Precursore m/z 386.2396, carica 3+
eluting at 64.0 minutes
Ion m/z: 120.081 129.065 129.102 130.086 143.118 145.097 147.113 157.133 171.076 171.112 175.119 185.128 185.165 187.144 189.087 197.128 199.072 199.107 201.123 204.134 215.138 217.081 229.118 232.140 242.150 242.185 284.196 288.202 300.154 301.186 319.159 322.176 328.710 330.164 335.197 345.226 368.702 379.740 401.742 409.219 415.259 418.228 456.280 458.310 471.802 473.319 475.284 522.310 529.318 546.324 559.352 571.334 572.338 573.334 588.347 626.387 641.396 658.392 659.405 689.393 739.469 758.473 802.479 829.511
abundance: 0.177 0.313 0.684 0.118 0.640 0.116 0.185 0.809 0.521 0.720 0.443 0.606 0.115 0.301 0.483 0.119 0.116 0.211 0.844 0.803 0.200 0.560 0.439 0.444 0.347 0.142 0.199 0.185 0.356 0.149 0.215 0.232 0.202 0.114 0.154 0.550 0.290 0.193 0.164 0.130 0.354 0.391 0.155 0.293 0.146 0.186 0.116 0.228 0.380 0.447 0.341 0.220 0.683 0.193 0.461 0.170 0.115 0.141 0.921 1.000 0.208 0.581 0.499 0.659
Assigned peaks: 175.119 -> y1 +R, 473.319 -> y4 +AVK, 588.347 -> y5 +D, 689.393 -> y6 +T, 802.479 -> y7 +L, 401.742 -> y7^2, 522.310 -> y10^2 +AGL, 185.128 -> b2 +IA, 242.150 -> b3 +G, 157.133 -> a2, 284.196 -> internal-GLL
Proposed peptide: IAGLLTDAVKR (99%)
PTMs: none; Chemical formula: C51H93N15O15; Theoretical neutral mass: 1155.6976 Da; Intensity explained: 22%; Stretches of unproven order: A8-K10
Probably mixed in: TDLAVLKVDGK/3 at m/z 386.90, with 147.113 -> y1, 204.134 -> y2, 217.081 -> b2, 319.159 -> y3, 330.164 -> b3, 418.228 -> y4, 546.324 -> y5, 659.405 -> y6, 758.473 -> y7, 829.511 -> y8

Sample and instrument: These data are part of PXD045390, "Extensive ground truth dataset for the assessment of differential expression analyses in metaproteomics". The peptides come from proteins digested with trypsin. Acquisition: HCD on Orbitrap Exploris 480.